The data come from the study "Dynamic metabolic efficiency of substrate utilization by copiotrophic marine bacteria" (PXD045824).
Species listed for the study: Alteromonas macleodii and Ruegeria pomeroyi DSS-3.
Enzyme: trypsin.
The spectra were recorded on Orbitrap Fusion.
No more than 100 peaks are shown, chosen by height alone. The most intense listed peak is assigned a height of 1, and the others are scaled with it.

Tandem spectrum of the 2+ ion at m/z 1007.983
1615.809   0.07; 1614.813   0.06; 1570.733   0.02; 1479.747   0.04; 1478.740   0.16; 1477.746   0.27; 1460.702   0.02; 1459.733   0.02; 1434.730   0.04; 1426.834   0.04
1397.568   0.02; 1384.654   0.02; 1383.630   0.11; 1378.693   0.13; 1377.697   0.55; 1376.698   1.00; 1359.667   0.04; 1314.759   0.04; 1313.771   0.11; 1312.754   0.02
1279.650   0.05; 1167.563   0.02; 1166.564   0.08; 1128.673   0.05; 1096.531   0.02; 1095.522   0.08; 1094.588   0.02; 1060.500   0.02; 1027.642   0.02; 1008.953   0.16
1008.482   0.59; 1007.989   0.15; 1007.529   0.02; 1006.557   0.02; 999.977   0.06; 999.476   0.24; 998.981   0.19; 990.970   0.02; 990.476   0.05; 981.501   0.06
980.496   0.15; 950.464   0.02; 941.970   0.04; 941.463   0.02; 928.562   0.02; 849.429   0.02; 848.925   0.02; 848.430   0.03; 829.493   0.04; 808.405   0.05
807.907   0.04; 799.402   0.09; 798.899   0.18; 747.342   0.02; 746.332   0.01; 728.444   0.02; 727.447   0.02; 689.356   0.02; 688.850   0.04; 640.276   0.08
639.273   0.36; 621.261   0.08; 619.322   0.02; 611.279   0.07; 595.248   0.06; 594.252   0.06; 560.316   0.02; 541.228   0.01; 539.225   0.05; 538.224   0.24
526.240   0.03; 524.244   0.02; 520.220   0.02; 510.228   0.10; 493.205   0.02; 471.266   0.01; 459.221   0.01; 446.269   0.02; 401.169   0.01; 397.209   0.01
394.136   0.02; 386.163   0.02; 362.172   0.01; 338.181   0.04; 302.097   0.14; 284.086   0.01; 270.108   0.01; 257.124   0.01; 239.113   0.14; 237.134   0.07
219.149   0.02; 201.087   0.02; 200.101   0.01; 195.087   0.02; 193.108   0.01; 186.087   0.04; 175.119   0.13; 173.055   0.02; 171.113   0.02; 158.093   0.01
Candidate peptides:
  DGEVHTPLADC(cam)FLNGITR	0.99
Elemental formula: C86H135N25O29S | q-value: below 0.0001 | Measured neutral mass: 2013.951 Da | Order not shown by the fragments: C11-L13, G15-T17
Explained peaks: 175.119 (y1); 446.269 (y4); 560.316 (y5); 980.496 (y8); 1095.522 (y9); 1166.564 (y10); 1279.650 (y11); 1376.698 (y12); 688.850 (y12^2+); 1477.746 (y13); 1614.813 (y14); 807.907 (y14^2+); 950.464 (y17^2+); 173.055 (b2); 302.097 (b3); 401.169 (b4); 538.224 (b5); 639.273 (b6); 158.093 (y1-NH3); 1359.667 (y12-NH3); 1459.733 (y13-H2O); 1460.702 (y13-NH3); 798.899 (y14-H2O^2+); 848.430 (y15-H2O^2+); 941.463 (y17-H2O^2+); 941.970 (y17-NH3^2+); 284.086 (b3-H2O); 520.220 (b5-H2O); 621.261 (b6-H2O); 510.228 (a5); 611.279 (a6); 998.981 (p-H2O^2+); 1007.989 (p^2+); 171.113 (internal-GI); 237.134 (internal-VH); 239.113 (internal-HT); 338.181 (internal-VHT); 397.209 (internal-PLAD); 539.225 (b5 13C); 640.276 (b6 13C); 689.356 (y12^2+ 13C); 799.402 (y14-H2O^2+ 13C); 808.405 (y14^2+ 13C); 848.925 (y15-H2O^2+ 13C); 849.429 (y15-H2O^2+ 13C2); 981.501 (y8 13C); 999.476 (p-H2O^2+ 13C); 999.977 (p-H2O^2+ 13C2); 1096.531 (y9 13C); 1167.563 (y10 13C); 1377.697 (y12 13C); 1378.693 (y12 13C2); 1478.740 (y13 13C); 1479.747 (y13 13C2); 1615.809 (y14 13C)